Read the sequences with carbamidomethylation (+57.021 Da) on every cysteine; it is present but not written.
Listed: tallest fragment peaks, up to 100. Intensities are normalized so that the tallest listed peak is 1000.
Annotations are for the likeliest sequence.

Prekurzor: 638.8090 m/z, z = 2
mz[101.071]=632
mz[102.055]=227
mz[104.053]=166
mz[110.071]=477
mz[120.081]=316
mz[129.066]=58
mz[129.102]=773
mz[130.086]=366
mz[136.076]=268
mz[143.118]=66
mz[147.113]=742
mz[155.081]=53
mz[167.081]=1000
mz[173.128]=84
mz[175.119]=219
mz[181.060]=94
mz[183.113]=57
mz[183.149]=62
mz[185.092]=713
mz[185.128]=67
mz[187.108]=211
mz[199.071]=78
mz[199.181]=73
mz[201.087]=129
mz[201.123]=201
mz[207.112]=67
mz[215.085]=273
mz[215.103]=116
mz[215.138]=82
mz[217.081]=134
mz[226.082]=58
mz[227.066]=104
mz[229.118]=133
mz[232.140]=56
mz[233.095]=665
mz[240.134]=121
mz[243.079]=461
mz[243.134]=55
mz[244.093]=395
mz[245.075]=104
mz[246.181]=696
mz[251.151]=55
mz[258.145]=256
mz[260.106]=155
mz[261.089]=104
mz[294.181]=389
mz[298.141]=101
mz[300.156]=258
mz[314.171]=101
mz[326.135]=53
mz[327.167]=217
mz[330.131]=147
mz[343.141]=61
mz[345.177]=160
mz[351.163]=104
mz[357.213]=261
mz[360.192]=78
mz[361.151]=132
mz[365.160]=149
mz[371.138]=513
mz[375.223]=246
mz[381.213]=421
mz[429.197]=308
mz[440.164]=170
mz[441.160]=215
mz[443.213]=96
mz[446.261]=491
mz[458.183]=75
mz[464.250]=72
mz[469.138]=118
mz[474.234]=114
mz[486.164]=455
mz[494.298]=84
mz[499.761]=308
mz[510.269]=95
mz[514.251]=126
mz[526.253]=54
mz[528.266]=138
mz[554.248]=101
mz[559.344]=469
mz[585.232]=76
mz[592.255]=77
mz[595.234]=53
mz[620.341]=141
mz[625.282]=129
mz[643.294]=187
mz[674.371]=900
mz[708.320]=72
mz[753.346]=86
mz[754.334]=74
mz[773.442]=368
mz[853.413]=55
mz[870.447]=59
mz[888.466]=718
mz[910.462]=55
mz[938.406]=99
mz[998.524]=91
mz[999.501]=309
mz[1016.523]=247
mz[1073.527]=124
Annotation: 147.113 [y1 +K] | 246.181 [y2 +V] | 375.223 [y3 +E] | 446.261 [y4 +A] | 559.344 [y5 +L] | 674.371 [y6 +D] | 773.442 [y7 +V] | 888.466 [y8 +D] | 1016.523 [y9 +Q] | 261.089 [b2 +EM] | 129.102 [y1-H2O] | 130.086 [y1-NH3] | 357.213 [y3-H2O] | 999.501 [y9-NH3] | 499.761 [y9-H2O++] | 243.079 [b2-H2O] | 371.138 [b3-H2O] | 486.164 [b4-H2O] | 585.232 [b5-H2O] | 102.055 [a1] | 233.095 [a2] | 361.151 [a3] | 185.128 [int LA] | 187.108 [int DV-CO] | 201.087 [int AE] | 201.123 [int DL-CO] | 215.103 [int DV] | 229.118 [int DL] | 244.093 [int QD] | 260.106 [int MQ] | 300.156 [int DLA] | 314.171 [int LAE] | 330.131 [int DVD] | 429.197 [int DLAE] | 443.213 [int DVDL] | 101.071 [imm(Q)] | 104.053 [imm(M)]
ID: EMQDVDLAEVK (confidence 99%)
Mods: none | Elemental formula: C53H89N13O21S | Precursor mass error: +1.4 ppm | Matched intensity: 57% | Bonds covered: 9 of 10 | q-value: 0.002 | Taxon: Homo sapiens | Observed mass: 1275.603 Da

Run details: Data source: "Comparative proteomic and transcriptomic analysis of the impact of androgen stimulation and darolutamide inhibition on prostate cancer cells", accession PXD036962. Organism: Homo sapiens. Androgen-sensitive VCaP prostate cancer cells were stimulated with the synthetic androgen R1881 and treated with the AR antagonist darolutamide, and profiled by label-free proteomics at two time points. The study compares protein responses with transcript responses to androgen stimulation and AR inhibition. The proteins had been digested by trypsin. Acquisition details: instrument Q Exactive Plus, fragmentation HCD.